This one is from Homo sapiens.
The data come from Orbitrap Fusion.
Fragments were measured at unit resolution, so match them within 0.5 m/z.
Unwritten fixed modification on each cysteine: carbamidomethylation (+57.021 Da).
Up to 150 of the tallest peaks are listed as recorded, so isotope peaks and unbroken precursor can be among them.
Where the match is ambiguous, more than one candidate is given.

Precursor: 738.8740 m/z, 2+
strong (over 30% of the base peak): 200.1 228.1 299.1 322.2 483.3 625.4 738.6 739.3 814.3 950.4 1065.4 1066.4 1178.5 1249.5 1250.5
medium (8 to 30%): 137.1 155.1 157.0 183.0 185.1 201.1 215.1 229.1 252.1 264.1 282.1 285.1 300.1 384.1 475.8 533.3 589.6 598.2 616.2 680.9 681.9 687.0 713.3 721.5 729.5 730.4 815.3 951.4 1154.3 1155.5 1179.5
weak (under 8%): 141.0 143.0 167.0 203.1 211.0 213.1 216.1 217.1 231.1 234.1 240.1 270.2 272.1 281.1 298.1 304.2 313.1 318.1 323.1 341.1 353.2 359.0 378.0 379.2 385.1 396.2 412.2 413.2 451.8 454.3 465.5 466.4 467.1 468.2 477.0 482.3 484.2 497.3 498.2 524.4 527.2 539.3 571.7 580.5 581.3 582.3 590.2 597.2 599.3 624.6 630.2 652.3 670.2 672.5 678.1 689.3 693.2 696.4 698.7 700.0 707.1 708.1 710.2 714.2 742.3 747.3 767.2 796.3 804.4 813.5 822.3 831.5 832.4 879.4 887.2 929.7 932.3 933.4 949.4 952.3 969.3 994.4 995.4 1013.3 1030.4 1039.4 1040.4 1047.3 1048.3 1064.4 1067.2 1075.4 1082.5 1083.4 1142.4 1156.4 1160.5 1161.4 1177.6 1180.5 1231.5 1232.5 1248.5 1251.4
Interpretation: NIALDK[+8.0142]TDDSNPR[+10.0083]
Certainty: very high, 99%
Mods: a heavy SILAC label on K6 and a heavy SILAC label on R13 | Formula: C47[13C]12H99N13[15N]6O24 | Calculated mass: 1475.7335 Da | Error: -0.0 ppm | Protein's organism: Homo sapiens | Neutral mass: 1475.733 Da
Peaks accounted for:
- 185.1: y1
- 200.1: a2
- 211.0: b2-NH3
- 228.1: b2
- 264.1: y2-H2O
- 281.1: b3-H2O
- 282.1: y2 or b3-NH3
- 299.1: b3
- 379.2: y3-NH3
- 384.1: a4
- 396.2: y3
- 412.2: b4
- 475.8: y8²⁺
- 483.3: y4
- 484.2: y4 isotope
- 527.2: b5
- 533.3: y9²⁺
- 598.2: y5
- 599.3: y5 isotope
- 616.2: y11-H2O²⁺
- 625.4: y11²⁺
- 713.3: y6
- 714.2: y6 isotope
- 796.3: y7-H2O
- 814.3: y7
- 815.3: y7 isotope
- 879.4: b8
- 950.4: y8
- 951.4: y8 isotope
- 994.4: b9
- 1064.4: b10-NH3
- 1065.4: y9
- 1066.4: y9 isotope
- 1160.5: y10-H2O
- 1177.6: b11-H2O
- 1178.5: y10
- 1179.5: y10 isotope
- 1249.5: y11
- 1250.5: y11 isotope